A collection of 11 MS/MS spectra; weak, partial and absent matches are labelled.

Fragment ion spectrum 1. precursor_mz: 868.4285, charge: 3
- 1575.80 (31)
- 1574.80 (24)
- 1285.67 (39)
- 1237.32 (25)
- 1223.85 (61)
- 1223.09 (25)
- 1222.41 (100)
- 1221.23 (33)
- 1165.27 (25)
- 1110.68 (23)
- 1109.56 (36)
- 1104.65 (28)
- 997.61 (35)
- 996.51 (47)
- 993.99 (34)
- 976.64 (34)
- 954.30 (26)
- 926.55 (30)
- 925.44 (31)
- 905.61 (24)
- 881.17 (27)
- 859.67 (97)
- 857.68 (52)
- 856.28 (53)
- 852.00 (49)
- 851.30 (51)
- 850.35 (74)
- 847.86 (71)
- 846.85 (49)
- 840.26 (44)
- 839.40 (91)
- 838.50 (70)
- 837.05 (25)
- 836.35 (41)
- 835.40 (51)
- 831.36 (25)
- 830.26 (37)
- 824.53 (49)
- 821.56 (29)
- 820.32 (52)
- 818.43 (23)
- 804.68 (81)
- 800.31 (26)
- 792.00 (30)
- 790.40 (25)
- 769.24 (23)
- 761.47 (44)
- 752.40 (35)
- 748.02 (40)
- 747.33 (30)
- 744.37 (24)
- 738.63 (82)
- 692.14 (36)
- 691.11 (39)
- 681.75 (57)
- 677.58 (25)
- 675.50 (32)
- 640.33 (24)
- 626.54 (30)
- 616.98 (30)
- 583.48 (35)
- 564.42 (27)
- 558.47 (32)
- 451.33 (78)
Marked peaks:
824.53: y8+
925.44: y9+
996.51: y10+
1109.56: y11+
583.48: b7++
640.33: b8++
691.11: b9++
747.33: b10++
839.40: b12++
1165.27: b19++
881.17: b13-H2O++
1110.68: y11+ isotope
Match: [TMTpro]-VVC[Methylthio]FNHDNTLLATGGTDGYVR picked at isotope +1
Reliability: 0.90
Observed mass: 2602.264 Da (M+1 peak)

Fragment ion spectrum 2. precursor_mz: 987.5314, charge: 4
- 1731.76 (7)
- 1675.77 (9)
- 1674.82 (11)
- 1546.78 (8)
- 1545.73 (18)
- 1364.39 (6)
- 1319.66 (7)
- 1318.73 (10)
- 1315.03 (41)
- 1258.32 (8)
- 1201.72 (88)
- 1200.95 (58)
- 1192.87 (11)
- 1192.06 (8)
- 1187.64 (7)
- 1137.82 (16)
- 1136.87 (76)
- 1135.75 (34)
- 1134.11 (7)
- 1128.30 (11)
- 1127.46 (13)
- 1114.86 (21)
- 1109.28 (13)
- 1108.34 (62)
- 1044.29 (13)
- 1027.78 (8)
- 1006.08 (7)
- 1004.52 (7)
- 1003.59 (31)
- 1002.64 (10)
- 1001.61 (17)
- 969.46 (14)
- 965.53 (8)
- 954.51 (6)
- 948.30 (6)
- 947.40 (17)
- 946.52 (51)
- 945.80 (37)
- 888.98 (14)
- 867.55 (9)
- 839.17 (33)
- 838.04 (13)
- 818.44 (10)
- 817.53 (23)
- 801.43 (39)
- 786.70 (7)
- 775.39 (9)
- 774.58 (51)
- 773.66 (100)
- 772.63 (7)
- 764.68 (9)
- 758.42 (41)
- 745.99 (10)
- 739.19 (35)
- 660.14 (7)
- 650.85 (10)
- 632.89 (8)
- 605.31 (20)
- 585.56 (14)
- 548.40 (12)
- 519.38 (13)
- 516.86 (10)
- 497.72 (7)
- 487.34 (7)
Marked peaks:
548.40: y2+
605.31: y3+
519.38: y4++
632.89: y7++
745.99: y9++
945.80: y13++
1108.34: y16++
739.19: y16+++
1136.87: y17++
758.42: y17+++
1200.95: y18++
801.43: y18+++
1315.03: y20++
1044.29: y25+++
817.53: b5+
946.52: b6+
1003.59: b7+
1187.64: b9+
1318.73: b10+
1545.73: b12+
773.66: b12++
1674.82: b13+
838.04: b13++
1731.76: b14+
1135.75: b19++
839.17: y19+++ or y11++
818.44: b5+ isotope
947.40: b6+ isotope
1004.52: b7+ isotope
1319.66: b10+ isotope
1546.78: b12+ isotope
1675.77: b13+ isotope
Match: [TMTpro]-GDINIEGPSMNIEGPDLNVEGPEGGLK[TMTpro]GPK[TMTpro] picked at isotope +1
Reliability: 0.60
Also possible: [TMTpro]-GDINIEGPSMNIEGPDLN[Deamidated]VEGPEGGLK[TMTpro]GPK[TMTpro] [0.25]
Observed mass: 3946.096 Da (M+1 peak)

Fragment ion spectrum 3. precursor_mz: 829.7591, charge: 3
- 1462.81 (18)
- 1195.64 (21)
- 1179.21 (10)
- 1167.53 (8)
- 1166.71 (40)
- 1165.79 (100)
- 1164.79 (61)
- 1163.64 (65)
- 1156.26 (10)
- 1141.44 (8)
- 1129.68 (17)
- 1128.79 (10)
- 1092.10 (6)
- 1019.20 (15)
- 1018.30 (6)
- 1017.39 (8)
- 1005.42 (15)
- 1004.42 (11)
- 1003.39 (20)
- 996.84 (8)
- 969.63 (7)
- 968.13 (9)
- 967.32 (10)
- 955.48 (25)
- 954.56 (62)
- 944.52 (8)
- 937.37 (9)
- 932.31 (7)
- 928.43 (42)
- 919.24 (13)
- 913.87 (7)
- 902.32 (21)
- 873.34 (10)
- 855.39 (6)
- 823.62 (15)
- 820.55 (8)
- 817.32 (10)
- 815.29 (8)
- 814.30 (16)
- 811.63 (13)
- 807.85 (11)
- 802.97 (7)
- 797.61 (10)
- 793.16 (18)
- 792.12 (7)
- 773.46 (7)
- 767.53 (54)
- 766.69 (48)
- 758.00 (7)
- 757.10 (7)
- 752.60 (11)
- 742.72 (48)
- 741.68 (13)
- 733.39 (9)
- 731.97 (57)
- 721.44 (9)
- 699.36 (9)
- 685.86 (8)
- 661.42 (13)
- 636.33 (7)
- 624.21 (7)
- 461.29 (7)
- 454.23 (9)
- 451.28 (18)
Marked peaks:
451.28: y1+
699.36: y3+
954.56: y6+
742.72: y8++
793.16: y9++
932.31: y11++
967.32: y12++
1017.39: y13++
454.23: b1+
624.21: b3+
773.46: b4+
902.32: b5+
1003.39: b6+
766.69: b8++
937.37: y6-NH3+
823.62: precursor-H2O+++
955.48: y6+ isotope
1004.42: b6+ isotope
Match: [TMTpro]-C[Methylthio]VAC[Methylthio]ETPK[TMTpro]PGTC[Methylthio]VK[TMTpro] picked at isotope +1
Reliability: 0.99
Observed mass: 2486.255 Da (M+1 peak)

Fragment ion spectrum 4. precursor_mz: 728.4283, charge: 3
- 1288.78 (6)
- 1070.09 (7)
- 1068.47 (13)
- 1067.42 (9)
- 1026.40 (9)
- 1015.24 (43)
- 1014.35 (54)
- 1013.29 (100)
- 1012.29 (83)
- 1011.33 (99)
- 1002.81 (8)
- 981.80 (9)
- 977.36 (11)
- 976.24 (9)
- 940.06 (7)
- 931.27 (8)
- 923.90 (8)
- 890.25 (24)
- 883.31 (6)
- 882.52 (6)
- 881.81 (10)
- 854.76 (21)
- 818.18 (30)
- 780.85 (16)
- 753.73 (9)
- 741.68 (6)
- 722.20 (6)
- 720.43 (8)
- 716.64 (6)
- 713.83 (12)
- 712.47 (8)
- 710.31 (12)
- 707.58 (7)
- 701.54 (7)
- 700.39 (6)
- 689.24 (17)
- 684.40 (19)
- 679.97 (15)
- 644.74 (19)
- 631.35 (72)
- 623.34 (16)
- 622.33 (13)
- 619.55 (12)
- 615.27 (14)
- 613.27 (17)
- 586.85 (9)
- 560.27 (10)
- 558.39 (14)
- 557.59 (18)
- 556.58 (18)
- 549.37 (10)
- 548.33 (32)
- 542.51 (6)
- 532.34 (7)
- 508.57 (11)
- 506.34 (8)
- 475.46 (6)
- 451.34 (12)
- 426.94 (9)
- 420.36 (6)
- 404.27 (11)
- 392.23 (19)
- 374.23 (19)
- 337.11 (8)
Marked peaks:
451.34: y1+
548.33: y2+
741.68: y7++
854.76: y9++
890.25: y10++
404.27: b1+
475.46: b2+
701.54: b4+
689.24: b7++
753.73: b8++
818.18: b9++
679.97: b7-H2O++
722.20: precursor-H2O+++
549.37: y2+ isotope
Match: [TMTpro]-VAPEGWK[TMTpro]EEPK[TMTpro] picked at isotope +1
Reliability: 0.99
Observed mass: 2182.263 Da (M+1 peak)

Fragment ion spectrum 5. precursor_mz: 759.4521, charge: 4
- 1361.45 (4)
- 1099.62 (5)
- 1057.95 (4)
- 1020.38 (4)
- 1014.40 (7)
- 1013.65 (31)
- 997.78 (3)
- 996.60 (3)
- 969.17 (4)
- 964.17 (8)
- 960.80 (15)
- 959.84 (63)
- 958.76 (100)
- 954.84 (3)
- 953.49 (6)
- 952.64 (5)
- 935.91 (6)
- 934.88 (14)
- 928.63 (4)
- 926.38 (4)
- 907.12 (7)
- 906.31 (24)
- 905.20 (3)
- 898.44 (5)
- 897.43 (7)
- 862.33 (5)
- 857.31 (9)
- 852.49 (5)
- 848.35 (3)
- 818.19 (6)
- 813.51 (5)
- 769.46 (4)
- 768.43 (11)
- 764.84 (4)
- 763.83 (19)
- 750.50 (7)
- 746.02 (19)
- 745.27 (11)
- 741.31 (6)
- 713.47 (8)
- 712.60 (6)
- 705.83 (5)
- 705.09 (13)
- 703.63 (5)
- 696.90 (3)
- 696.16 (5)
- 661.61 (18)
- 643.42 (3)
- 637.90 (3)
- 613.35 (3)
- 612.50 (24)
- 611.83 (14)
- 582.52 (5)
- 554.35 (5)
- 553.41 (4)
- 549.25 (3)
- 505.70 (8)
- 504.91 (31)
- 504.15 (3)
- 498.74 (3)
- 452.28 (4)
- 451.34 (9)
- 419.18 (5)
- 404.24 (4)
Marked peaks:
451.34: y1+
582.52: y2+
768.43: y4+
897.43: y5+
996.60: y6+
763.83: y8++
906.31: y11++
404.24: b1+
504.91: b4++
611.83: b6++
661.61: b7++
705.09: b8++
452.28: y1+ isotope
769.46: y4+ isotope
898.44: y5+ isotope
Match: [TMTpro]-VK[TMTpro]GDVDVSVPK[TMTpro]VEGEMK[TMTpro] picked at isotope +2
Reliability: 0.99
Observed mass: 3033.779 Da (M+2 peak)

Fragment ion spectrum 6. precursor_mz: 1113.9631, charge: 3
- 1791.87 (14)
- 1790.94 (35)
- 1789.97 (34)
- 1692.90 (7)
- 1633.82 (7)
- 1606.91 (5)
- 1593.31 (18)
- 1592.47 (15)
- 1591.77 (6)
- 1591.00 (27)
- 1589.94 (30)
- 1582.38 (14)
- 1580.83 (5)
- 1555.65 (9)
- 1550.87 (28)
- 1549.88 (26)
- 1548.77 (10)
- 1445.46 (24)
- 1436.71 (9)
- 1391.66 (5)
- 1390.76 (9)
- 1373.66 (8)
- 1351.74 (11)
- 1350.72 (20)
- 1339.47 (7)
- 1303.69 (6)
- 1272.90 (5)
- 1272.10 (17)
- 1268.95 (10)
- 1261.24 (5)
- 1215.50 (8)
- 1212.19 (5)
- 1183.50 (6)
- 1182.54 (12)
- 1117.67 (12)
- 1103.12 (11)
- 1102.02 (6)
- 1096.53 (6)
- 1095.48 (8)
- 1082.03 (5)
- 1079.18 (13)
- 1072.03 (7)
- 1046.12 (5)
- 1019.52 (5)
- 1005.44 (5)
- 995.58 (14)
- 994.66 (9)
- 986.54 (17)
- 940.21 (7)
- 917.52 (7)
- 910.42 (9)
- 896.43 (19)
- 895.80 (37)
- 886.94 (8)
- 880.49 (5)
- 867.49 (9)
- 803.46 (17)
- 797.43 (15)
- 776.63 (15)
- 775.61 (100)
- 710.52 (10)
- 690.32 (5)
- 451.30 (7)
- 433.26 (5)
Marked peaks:
451.30: y1+
710.52: y4+
797.43: y5+
910.42: y6+
1095.48: y8+
1182.54: y9+
1350.72: y11+
1548.77: y13+
1692.90: y15+
1789.97: y16+
1268.95: y20++
690.32: b4+
917.52: b6+
1117.67: b8+
1549.88: b9+
775.61: b9++
867.49: b11++
896.43: b12++
995.58: b14++
1079.18: b16++
1272.10: b20++
803.46: b5+ or y14++
1096.53: y8+ isotope
1183.50: y9+ isotope
1351.74: y11+ isotope
1550.87: b9+ isotope
1790.94: y16+ isotope
Match: [TMTpro]-QGSLINSLK[TMTpro]PSGPTPASGQLSSGDK[TMTpro] picked at isotope +1
Reliability: 0.85
Observed mass: 3338.867 Da (M+1 peak)

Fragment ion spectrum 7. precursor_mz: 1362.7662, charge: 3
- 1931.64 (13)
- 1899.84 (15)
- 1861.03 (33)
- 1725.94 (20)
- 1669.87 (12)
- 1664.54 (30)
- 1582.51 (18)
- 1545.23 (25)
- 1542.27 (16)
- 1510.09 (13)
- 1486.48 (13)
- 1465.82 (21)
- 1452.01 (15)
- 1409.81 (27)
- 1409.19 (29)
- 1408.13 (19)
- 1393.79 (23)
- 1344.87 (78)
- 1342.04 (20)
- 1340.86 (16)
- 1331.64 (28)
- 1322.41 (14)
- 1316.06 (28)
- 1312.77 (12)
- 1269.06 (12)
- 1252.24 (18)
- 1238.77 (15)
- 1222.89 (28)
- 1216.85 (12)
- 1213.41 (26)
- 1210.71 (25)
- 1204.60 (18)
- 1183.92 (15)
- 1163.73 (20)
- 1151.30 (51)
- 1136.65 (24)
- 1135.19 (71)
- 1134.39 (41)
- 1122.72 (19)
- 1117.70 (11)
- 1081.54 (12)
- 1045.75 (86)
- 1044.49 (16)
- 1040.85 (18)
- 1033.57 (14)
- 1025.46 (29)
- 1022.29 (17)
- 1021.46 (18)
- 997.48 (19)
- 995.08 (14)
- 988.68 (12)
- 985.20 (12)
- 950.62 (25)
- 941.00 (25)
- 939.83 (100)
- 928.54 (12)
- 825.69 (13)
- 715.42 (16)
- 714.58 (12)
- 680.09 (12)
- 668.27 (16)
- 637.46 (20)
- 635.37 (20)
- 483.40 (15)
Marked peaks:
988.68: y10+
1045.75: y11+
1465.82: y27++
1545.23: y29++
1393.79: b9+
985.20: b21+++
1136.65: b6-H2O+
Match: [TMTpro]-K[TMTpro]TGTTGAPAGVTETTRPSVVK[TMTpro]SGTTGPSVIGTR picked at isotope +2
Reliability: 0.55
Also possible: [TMTpro]-QRQVLSTVLQAADQGPLRSK[TMTpro]PDLADYINGAPR [0.15]
Another sequence also explains some of the peaks.
Observed mass: 4085.277 Da (M+2 peak)

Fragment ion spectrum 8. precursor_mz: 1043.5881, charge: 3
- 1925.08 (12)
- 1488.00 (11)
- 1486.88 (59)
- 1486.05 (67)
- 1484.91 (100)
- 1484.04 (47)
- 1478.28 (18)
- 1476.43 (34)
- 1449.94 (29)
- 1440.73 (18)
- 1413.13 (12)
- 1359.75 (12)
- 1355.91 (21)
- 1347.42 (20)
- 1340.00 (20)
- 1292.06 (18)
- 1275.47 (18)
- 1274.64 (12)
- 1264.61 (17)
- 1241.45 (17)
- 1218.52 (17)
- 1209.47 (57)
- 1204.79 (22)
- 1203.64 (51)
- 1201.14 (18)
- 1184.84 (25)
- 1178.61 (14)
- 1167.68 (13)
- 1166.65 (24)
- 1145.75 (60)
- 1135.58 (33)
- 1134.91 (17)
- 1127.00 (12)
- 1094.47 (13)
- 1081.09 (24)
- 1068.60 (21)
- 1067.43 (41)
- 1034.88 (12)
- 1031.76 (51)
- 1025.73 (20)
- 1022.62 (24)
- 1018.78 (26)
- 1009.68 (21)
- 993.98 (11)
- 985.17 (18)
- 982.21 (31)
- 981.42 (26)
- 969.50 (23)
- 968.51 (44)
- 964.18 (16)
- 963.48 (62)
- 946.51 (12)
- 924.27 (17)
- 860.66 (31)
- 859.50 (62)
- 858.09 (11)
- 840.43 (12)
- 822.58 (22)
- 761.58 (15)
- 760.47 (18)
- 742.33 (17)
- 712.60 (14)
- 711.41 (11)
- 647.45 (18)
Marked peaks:
711.41: y3+
968.51: y5+
1067.43: y6+
1166.65: y7+
963.48: y11++
1135.58: y14++
1292.06: y17++
647.45: b3+
760.47: b4+
859.50: b5+
946.51: b6+
1203.64: b8+
982.21: b12++
1031.76: b13++
1081.09: b14++
1145.75: b15++
1209.47: b16++
1275.47: b17++
1340.00: b18++
1264.61: y8-NH3+
1347.42: y18-H2O++
1022.62: b13-H2O++
1201.14: b16-NH3++ or b16-H2O++
860.66: b5+ isotope
969.50: y5+ isotope
1068.60: y6+ isotope
1167.68: y7+ isotope
1204.79: b8+ isotope
Match: [TMTpro]-LQTLVSEQPN[Deamidated]K[TMTpro]DVVEQMEK[TMTpro]
Reliability: 0.35
Also possible: [TMTpro]-LQTLVSEQ[Deamidated]PNK[TMTpro]DVVEQMEK[TMTpro] [0.15]; [TMTpro]-LQTLVSEQPNK[TMTpro]DVVEQMEK[TMTpro] picked at isotope +1 [0.05]
Observed mass: 3127.742 Da

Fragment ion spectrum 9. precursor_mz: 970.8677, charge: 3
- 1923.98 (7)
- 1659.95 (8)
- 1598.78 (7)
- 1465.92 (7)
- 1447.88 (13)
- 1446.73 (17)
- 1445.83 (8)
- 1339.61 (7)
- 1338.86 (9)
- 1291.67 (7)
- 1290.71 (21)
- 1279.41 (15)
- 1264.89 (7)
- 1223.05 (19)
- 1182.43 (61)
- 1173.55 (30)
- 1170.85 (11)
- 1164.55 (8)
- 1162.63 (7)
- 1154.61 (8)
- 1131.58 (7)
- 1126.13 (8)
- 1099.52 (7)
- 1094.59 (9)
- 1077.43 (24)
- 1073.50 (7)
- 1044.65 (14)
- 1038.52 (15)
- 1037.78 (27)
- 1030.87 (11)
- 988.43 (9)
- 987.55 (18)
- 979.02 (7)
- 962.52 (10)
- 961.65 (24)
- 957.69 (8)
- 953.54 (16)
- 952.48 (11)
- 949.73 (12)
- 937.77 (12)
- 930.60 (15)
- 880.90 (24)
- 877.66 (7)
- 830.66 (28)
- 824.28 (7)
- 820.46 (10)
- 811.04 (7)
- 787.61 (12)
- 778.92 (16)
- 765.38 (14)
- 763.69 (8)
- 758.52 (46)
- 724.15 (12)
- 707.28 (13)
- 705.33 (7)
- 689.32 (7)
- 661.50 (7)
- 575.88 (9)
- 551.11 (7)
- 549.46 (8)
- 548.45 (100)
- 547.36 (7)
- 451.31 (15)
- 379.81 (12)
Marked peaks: -
Match: no confident match
Observed mass: 2909.581 Da

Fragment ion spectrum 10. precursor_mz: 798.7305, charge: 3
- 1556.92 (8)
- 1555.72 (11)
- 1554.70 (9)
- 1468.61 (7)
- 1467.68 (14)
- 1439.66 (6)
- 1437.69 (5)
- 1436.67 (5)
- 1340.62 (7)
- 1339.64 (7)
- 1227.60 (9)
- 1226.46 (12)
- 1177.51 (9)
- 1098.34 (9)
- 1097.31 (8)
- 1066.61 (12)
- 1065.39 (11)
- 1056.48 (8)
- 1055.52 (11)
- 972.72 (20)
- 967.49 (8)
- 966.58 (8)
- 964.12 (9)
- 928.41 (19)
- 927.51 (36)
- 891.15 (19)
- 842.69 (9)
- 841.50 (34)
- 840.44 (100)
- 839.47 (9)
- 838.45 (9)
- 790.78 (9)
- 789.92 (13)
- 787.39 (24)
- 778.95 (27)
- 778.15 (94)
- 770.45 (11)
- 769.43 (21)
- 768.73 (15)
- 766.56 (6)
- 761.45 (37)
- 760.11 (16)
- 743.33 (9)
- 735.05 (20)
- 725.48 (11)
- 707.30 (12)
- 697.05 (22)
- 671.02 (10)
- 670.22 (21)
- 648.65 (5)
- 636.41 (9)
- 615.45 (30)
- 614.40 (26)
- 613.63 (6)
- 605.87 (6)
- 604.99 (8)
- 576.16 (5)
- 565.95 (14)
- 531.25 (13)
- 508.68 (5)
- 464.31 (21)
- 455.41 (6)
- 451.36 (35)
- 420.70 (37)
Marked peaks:
451.36: y1+
614.40: y2+
743.33: y3+
840.44: y4+
420.70: y4++
927.51: y5+
464.31: y5++
1055.52: y6+
1065.39: y15++
636.41: b5+
707.30: b6+
838.45: b7+
966.58: b8+
1226.46: b10+
613.63: b10++
1339.64: b11+
670.22: b11++
1467.68: b12+
1554.70: b13+
778.15: b13++
891.15: b15++
972.72: b16++
604.99: b10-H2O++
1439.66: a12+
725.48: b12-H2O++ or y3-H2O+
841.50: y4+ isotope
928.41: y5+ isotope
1056.48: y6+ isotope
1227.60: b10+ isotope
1340.62: b11+ isotope
1468.61: b12+ isotope
Match: HQELQAMQMELQSPEYK[TMTpro]
Reliability: 0.99
Observed mass: 2393.170 Da

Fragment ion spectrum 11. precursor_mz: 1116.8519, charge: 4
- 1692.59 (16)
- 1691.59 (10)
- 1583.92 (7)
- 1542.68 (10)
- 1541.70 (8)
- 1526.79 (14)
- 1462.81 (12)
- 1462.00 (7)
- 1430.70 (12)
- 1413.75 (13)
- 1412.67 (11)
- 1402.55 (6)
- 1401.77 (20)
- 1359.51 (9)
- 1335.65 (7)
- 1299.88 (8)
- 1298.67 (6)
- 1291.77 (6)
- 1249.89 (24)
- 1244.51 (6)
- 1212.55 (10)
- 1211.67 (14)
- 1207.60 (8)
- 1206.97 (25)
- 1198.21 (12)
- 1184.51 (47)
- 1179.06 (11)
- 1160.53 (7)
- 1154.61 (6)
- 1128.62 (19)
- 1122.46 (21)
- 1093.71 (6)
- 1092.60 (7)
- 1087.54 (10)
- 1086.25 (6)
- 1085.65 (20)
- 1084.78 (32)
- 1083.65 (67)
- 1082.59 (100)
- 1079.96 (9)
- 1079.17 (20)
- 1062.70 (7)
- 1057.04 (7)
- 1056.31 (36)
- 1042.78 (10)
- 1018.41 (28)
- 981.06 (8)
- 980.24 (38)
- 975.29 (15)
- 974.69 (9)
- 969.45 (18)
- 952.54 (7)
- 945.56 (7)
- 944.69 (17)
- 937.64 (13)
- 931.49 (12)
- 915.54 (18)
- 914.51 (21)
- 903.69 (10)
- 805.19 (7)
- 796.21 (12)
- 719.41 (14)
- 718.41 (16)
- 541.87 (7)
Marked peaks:
718.41: y6+
914.51: y8+
1082.59: y10+
541.87: y10++
1211.67: y11+
1298.67: y12+
1412.67: y13+
1541.70: y14+
796.21: b8++
944.69: b11++
980.24: b12++
1206.97: b17++
903.69: b20+++
1462.00: b22++
975.29: b22+++
1526.79: b23++
1056.31: b24+++
1691.59: b26++
1160.53: b27+++
1401.77: b34+++
1430.70: b35+++
1079.17: b14++ or b25-H2O+++
1083.65: y10+ isotope
1212.55: y11+ isotope
Match: [TMTpro]-RVEIQMPK[TMTpro]PAEAPTAPSPAQTLENSEPAPVSQLQSR picked at isotope +1
Reliability: 0.65
Also possible: [TMTpro]-RVEIQMPK[TMTpro]PAEAPTAPSPAQTLEN[Deamidated]SEPAPVSQLQSR [0.10]; [TMTpro]-RVEIQMPK[TMTpro]PAEAPTAPSPAQ[Deamidated]TLENSEPAPVSQLQSR [0.05]
Observed mass: 4463.378 Da (M+1 peak)

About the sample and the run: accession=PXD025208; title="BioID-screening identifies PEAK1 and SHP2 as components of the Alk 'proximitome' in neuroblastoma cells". Sample source (organism): Homo sapiens. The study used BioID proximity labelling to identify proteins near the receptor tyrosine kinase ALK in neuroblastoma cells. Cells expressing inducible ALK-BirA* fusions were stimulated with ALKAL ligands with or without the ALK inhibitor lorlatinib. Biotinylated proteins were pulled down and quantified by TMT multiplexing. The proteins had been digested by trypsin. Peptides were fragmented with CID and the spectra were recorded on Orbitrap Fusion Lumos. Fragment masses are of low resolution, good to about 0.5 m/z.